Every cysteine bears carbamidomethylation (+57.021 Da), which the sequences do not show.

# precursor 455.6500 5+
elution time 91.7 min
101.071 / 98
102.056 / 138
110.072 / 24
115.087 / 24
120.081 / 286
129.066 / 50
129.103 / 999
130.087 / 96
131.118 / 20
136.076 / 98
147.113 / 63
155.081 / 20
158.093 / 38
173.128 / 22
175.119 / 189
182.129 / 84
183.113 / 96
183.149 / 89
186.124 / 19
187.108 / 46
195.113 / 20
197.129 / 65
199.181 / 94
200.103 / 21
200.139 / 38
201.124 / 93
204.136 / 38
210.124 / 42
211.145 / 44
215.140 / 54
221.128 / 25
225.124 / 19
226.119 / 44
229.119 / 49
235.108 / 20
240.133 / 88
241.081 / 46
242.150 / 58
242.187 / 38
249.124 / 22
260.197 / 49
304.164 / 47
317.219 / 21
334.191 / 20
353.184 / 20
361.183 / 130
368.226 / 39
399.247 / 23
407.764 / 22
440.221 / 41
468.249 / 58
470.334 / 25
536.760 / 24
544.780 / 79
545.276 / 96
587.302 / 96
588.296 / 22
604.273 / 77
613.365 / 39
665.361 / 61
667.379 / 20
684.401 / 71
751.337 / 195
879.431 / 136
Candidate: KKVEAQLQELQVKFNEGER with an M+1 precursor [85%]
Modified residues: none; Formula: C99H165N29O32; Monoisotopic mass: 2272.2175 Da; Share of listed intensity explained: 60%; Backbone bonds with an ion: 9 of 18; Species: Homo sapiens; Measured neutral mass: 2273.214 Da (M+1 peak); Residues the ladder does not order: V3-Q6, Q8-V12, N15-E16
Assignments:
101.071 / 98 Q immonium
102.056 / 138 E immonium
110.072 / 24 n/a
115.087 / 24 n/a
120.081 / 286 F immonium
129.066 / 50 n/a
129.103 / 999 b2^2+
130.087 / 96 n/a
131.118 / 20 n/a
136.076 / 98 n/a
147.113 / 63 n/a
155.081 / 20 n/a
158.093 / 38 y1-17
173.128 / 22 n/a
175.119 / 189 y1
182.129 / 84 n/a
183.113 / 96 n/a
183.149 / 89 n/a
186.124 / 19 n/a
187.108 / 46 n/a
195.113 / 20 n/a
197.129 / 65 n/a
199.181 / 94 n/a
200.103 / 21 int. AQ
200.139 / 38 n/a
201.124 / 93 int. VE-28
204.136 / 38 n/a
210.124 / 42 n/a
211.145 / 44 n/a
215.140 / 54 n/a
221.128 / 25 n/a
225.124 / 19 n/a
226.119 / 44 n/a
229.119 / 49 int. VE
235.108 / 20 n/a
240.133 / 88 n/a
241.081 / 46 n/a
242.150 / 58 int. QL
242.187 / 38 n/a
249.124 / 22 n/a
260.197 / 49 n/a
304.164 / 47 y2
317.219 / 21 n/a
334.191 / 20 b6-17^2+
353.184 / 20 n/a
361.183 / 130 y3
368.226 / 39 n/a
399.247 / 23 b7^2+
407.764 / 22 n/a
440.221 / 41 y7^2+
468.249 / 58 n/a
470.334 / 25 n/a
536.760 / 24 n/a
544.780 / 79 y9-18^2+
545.276 / 96 y9-18^2+ M+1
587.302 / 96 n/a
588.296 / 22 n/a
604.273 / 77 y5
613.365 / 39 n/a
665.361 / 61 n/a
667.379 / 20 b6-17
684.401 / 71 b6
751.337 / 195 y6
879.431 / 136 y7

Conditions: Material from Homo sapiens was analysed. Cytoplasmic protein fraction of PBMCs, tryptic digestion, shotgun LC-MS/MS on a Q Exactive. Protease for the digest: trypsin. Ions fragmented via HCD.